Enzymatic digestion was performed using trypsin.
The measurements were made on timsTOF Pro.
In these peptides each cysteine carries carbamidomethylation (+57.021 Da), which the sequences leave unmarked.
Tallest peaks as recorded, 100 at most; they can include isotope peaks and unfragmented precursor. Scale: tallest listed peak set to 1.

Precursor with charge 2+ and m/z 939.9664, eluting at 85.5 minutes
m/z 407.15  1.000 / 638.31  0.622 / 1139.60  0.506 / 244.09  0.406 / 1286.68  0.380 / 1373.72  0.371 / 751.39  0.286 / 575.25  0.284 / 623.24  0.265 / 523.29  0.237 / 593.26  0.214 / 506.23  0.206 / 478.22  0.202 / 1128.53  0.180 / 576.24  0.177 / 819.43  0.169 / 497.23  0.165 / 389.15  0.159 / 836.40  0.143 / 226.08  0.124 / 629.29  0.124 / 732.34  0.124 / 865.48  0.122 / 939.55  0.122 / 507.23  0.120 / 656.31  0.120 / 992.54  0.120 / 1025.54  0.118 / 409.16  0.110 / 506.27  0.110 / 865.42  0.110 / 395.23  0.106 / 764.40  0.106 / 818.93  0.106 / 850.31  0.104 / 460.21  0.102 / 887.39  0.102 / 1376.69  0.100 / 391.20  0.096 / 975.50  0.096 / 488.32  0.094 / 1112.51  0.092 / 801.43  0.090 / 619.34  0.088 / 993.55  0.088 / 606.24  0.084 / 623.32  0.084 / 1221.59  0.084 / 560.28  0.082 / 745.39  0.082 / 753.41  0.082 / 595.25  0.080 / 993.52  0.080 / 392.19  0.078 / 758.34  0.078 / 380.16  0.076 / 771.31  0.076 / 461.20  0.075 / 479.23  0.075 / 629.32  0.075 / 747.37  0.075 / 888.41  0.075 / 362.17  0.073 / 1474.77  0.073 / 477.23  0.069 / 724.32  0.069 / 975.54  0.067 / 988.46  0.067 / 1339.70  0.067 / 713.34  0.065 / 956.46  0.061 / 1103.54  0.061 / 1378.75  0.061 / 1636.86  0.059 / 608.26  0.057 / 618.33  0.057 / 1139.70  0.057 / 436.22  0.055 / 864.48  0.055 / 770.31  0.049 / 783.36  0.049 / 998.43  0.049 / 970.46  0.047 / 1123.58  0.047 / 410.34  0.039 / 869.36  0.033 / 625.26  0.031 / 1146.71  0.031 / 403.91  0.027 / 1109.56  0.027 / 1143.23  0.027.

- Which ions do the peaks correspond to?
    395.23 y3
  523.29 y4
  638.31 y5
  751.39 y6
  864.48 y7
  992.54 y8
  1139.60 y9
  1286.68 y10
  1373.72 y11
  244.09 b2
  407.15 b3
  506.23 b4
  593.26 b5
  887.39 b7
  1128.53 b9
  506.27 y4-NH3
  975.50 y8-NH3
  226.08 b2-H2O
  389.15 b3-H2O
  575.25 b5-H2O
  576.24 b5-NH3
  869.36 b7-H2O
  998.43 b8-NH3
  391.20 internal QYV
  507.23 b4 M+1
  993.55 y8 M+1

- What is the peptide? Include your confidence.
  DQYVSFFQLLDQFTK (0.99)